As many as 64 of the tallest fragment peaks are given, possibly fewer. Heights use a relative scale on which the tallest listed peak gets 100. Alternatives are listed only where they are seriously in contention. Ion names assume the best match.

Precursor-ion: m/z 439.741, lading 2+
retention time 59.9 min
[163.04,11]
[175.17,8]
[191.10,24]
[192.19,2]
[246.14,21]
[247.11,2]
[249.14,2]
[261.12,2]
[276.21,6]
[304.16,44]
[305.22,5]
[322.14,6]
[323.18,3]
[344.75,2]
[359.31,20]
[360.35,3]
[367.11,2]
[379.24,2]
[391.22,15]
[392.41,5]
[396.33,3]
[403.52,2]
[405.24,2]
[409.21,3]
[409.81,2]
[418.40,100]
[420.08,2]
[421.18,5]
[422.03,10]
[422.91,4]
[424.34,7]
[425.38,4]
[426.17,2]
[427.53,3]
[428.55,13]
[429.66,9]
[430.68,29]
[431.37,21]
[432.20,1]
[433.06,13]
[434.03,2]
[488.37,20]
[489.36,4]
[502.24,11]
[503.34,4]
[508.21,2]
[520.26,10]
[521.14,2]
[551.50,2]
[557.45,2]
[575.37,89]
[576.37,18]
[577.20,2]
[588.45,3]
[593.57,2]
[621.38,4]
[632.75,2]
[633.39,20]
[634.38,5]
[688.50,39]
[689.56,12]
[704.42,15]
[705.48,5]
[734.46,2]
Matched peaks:
m/z 163.04: a(1)
m/z 175.17: y(1)
m/z 191.10: b(1)
m/z 246.14: y(2)
m/z 276.21: a(2)
m/z 304.16: b(2)
m/z 359.31: y(3)
m/z 360.35: y(3) isotope
m/z 391.22: b(3)
m/z 392.41: b(3) isotope
m/z 430.68: prec-H2O++
m/z 488.37: y(4)
m/z 489.36: y(4) isotope
m/z 502.24: b(4)-H2O
m/z 503.34: b(4)-H2O isotope
m/z 520.26: b(4)
m/z 521.14: b(4) isotope
m/z 575.37: y(5)
m/z 576.37: y(5) isotope
m/z 633.39: b(5)
m/z 634.38: b(5) isotope
m/z 688.50: y(6)
m/z 689.56: y(6) isotope
m/z 704.42: b(6)
m/z 705.48: b(6) isotope
Best candidate: [Carbamyl]-FISELAR
Match probability: 0.90
Also possible: n/a
Calculated mass: 877.4658 Da | Explained intensity: 63% | Bond coverage: 6 of 6

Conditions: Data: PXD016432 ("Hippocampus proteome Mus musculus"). Organism: Mus musculus. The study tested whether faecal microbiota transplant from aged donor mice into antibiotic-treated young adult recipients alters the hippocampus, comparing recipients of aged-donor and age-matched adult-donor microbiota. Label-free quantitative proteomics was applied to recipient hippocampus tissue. Proteolysis: trypsin. Instrument used: Orbitrap Fusion ETD. Fragmentation used: CID. Expect fragment mass errors of up to 0.5 m/z.